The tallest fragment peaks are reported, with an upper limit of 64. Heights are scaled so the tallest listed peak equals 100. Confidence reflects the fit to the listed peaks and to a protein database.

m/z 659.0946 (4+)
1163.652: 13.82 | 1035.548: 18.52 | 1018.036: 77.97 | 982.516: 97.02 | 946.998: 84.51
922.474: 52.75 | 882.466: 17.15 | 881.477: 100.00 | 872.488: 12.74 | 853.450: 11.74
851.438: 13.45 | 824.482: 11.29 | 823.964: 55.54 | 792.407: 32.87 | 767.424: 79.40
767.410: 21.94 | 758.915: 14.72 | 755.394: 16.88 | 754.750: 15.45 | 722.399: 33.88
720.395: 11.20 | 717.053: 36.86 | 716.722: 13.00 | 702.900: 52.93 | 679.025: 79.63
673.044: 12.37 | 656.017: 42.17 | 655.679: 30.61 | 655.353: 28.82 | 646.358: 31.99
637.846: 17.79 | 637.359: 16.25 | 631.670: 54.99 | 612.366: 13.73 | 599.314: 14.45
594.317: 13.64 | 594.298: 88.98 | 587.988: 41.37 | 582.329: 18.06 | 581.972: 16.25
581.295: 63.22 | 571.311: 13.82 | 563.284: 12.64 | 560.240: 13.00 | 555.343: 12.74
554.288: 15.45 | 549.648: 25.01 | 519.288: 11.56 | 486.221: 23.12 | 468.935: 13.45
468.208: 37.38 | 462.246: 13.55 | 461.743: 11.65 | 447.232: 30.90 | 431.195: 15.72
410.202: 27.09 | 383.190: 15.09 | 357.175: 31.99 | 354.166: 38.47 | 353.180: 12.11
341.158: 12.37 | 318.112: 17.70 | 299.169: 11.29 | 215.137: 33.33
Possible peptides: {"ELENLAAMDLELQKIAEKFSQRG": "high, 99%"}
Modified residues: none
Calculated mass: 2632.3531 Da
Error: -1.4 ppm
Matched intensity: 76%
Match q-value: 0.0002
Source protein: Secretogranin-1 (Chgb, P16014)
Protein positions: 655-677
Protein's organism: Mus musculus
Residues whose order the peaks leave open: E1-N4, S20-R22
Annotated peaks: y4 at 447.232, y5 at 594.298, y6 at 722.399, y7 at 851.438, y8 at 922.474, y8^2+ at 461.743, y9 at 1035.548, y10 at 1163.652, y10^2+ at 582.329, y11^2+ at 646.358, y12^2+ at 702.900, y12^3+ at 468.935, y13^2+ at 767.424, y14^2+ at 823.964, y14^3+ at 549.648, y15^2+ at 881.477, y15^3+ at 587.988, y16^2+ at 946.998, y16^3+ at 631.670, y17^2+ at 982.516, y17^3+ at 655.353, y18^2+ at 1018.036, y18^3+ at 679.025, y19^3+ at 716.722, b4 at 486.221, b22^3+ at 853.450, y11-H2O^2+ at 637.359, y11-NH3^2+ at 637.846, y13-NH3^2+ at 758.915, b3-H2O at 354.166, b4-H2O at 468.208, b5-H2O at 581.295, a2 at 215.137, int NLA at 299.169, int AMD at 318.112, int LEN at 357.175, int AMDL at 431.195, y8^2+ M+1 at 462.246

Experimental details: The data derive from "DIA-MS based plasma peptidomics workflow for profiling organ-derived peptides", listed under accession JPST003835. The sample originates from Mus musculus. Experimental condition: material: cerebellum; extract: endogenous peptide extract. Digestion: none; peptides measured without protease treatment. Instrument of acquisition: timsTOF HT.